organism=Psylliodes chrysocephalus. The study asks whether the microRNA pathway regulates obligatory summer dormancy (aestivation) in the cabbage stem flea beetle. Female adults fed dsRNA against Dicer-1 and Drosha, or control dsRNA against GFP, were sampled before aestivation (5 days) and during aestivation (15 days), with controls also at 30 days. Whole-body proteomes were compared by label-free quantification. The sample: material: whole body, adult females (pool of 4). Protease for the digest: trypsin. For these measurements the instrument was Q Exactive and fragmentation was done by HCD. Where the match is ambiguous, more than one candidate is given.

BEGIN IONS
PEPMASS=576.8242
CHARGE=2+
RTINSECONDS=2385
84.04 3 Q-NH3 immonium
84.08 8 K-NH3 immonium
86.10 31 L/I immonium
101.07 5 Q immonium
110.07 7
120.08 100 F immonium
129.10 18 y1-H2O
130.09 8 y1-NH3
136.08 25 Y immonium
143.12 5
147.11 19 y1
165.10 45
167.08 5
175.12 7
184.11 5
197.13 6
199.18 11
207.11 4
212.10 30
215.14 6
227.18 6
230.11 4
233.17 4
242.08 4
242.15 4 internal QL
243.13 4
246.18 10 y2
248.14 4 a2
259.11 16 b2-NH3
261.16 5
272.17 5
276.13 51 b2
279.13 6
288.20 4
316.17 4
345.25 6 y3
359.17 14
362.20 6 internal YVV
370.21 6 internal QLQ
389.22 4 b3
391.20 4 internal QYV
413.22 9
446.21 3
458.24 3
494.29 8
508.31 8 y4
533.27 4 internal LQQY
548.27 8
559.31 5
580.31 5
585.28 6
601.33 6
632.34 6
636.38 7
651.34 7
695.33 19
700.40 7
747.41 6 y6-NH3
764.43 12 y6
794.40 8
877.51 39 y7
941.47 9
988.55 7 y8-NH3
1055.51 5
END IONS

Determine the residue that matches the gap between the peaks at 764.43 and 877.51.
Gap of 113.08 observed, consistent with residue mass 113.08 for leucine or isoleucine (L/I).

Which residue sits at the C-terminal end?
Lysine (K)

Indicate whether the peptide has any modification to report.
No modifications to list.

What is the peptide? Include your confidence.
FQLQQYVVK
P(correct): 99%
Lower-ranked matches: none

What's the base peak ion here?
The ion at m/z 120.08 is F immonium, corresponding to the immonium ion of phenylalanine.

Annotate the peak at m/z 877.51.
m/z 877.51, ion y7, the last 7 residues (LQQYVVK), charge 1+.

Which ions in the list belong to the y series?
y1, y2, y3, y4, y6 and y7.